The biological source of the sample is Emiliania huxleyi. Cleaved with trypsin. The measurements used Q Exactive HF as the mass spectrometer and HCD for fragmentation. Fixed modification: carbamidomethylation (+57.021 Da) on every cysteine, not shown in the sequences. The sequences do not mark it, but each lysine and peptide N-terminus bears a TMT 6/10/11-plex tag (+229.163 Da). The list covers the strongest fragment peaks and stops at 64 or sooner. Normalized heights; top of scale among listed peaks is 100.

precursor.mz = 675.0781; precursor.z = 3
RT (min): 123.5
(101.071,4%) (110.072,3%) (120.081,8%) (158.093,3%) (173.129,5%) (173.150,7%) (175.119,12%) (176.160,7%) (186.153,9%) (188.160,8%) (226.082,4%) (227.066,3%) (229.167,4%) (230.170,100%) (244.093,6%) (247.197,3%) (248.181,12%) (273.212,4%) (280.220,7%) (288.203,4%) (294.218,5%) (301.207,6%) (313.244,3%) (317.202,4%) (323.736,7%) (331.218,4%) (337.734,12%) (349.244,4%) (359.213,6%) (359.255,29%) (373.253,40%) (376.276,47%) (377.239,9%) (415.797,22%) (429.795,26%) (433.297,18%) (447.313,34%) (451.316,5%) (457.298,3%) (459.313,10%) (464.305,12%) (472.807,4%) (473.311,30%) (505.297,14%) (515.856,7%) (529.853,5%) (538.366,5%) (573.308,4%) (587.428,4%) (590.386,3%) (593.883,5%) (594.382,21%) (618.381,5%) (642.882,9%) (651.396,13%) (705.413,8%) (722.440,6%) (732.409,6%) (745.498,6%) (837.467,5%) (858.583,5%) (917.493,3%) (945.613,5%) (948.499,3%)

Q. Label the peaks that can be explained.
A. 376.276 [y1 +K], 447.313 [y2 +A], 594.382 [y3 +F], 722.440 [y4 +Q], 837.467 [y5 +D], 587.428 [b1 +K], 294.218 [b1 2+], 337.734 [b2 2+ +S], 745.498 [b3 +A], 373.253 [b3 2+], 858.583 [b4 +I], 429.795 [b4 2+], 945.613 [b5 +S], 473.311 [b5 2+], 529.853 [b6 2+ +L], 593.883 [b7 2+ +Q], 651.396 [b8 2+ +D], 705.413 [y4-NH3], 948.499 [y6-NH3], 464.305 [b5-H2O 2+], 642.882 [b8-NH3 2+], 244.093 [QD internal], 101.071 [immonium Q], 120.081 [immonium F], 230.170 [whole tag]

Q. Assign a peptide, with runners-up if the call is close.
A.
#1 KSAISLQDQFAK 0.99

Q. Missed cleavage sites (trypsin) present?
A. The chain stayed uncut after K1, which makes 1.

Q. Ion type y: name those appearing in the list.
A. y1, y2, y3, y4 and y5.

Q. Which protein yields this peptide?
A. Uncharacterized protein (EMIHUDRAFT_460492, R1FF97), residues 59 to 70; it is shared, with other genes numbering 3.